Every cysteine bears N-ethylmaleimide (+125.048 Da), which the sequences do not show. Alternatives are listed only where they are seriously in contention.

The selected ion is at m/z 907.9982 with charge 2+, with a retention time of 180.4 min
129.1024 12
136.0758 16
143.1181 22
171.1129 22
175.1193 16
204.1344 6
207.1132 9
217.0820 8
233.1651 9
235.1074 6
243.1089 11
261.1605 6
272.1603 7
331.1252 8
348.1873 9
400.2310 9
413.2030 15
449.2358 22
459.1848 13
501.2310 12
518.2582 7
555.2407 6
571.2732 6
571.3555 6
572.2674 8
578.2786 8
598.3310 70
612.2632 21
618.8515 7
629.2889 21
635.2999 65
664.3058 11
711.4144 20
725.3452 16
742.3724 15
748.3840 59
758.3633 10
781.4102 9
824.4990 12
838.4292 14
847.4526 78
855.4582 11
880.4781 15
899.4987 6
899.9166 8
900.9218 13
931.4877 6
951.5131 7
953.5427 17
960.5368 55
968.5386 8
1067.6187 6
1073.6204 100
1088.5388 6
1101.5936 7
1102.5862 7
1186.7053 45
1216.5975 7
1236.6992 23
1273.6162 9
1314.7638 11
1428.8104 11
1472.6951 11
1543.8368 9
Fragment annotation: y1-H2O at 129.1024, a2 at 143.1181, b2 at 171.1129, y2 at 204.1344, int(TD) at 217.0820, int(NQ) at 243.1089, b3 at 272.1603, int(TDN) at 331.1252, y4 at 348.1873, y5 at 449.2358, int(TDNQ) at 459.1848, b5 at 501.2310, y6 at 578.2786, b6-NH3 at 612.2632, b6 at 629.2889, y7 at 635.2999, b7-NH3 at 725.3452, b7 at 742.3724, y8 at 748.3840, b8-NH3 at 838.4292, y9 at 847.4526, b8 at 855.4582, b9-NH3 at 951.5131, y10 at 960.5368, b9 at 968.5386, b10 at 1067.6187, y11 at 1073.6204, y12 at 1186.7053, y13 at 1314.7638, y14 at 1428.8104, y15 at 1543.8368
Best candidate: AVTDNQILIVIGETGSGK (almost certain, 99%)
Modifications: none; Precursor error: +1.8 ppm; Explained intensity: 64%; Taxon: Drosophila melanogaster; Order not fixed by the main ion series: A1-V2, G15-S16, G17-K18

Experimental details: The sample under study is from Drosophila melanogaster. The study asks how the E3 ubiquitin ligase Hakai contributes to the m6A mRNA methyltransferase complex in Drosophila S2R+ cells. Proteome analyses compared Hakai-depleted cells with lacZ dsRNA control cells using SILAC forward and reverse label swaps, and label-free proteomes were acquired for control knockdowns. Experimental condition: strain: S2R+; material: cells; genotype: control knockdown (lacZ dsRNA). The digest was prepared with trypsin. Setup: Q Exactive Plus, HCD.